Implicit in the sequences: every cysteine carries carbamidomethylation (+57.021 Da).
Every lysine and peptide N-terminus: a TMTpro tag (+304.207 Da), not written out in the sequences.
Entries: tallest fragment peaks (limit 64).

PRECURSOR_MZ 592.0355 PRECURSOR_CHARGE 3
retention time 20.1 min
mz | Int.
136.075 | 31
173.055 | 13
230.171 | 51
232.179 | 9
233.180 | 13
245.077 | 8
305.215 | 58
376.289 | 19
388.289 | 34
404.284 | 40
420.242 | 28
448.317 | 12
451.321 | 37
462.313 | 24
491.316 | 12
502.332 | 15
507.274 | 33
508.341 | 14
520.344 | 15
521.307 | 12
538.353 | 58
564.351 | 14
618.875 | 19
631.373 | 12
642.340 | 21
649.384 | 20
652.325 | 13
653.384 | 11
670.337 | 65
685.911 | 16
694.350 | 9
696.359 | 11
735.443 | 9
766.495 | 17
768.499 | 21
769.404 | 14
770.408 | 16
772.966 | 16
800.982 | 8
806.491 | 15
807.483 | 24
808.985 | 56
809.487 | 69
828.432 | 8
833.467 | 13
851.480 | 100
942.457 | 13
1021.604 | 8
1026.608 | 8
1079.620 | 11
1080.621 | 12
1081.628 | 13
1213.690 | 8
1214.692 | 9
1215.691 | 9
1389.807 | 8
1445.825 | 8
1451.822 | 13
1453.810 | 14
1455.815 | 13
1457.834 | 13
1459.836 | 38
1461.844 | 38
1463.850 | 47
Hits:
* VSKPTDSK: 0.99
Modified residues: only the fixed ones
Theoretical neutral mass: 1773.0818 Da
Mass error: +1.6 ppm
Share of listed intensity explained: 30%
Organism: Homo sapiens
Residues whose order the peaks leave open: P4-T5
Fragment matches: 305.215 (intact tag) | 376.289 (a(1)) | 404.284 (b(1)) | 451.321 (y(1)) | 462.313 (b(3)++) | 491.316 (b(2)) | 520.344 (y(2)-H2O) | 538.353 (y(2)) | 618.875 (b(6)++) | 653.384 (y(3)) | 685.911 (y(7)++) | 833.467 (y(5)-H2O) | 851.480 (y(5))

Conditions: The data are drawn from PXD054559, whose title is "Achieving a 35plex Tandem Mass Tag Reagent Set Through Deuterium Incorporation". The analysed material came from Homo sapiens. Protein cleavage by trypsin. Fragmentation mode: HCD.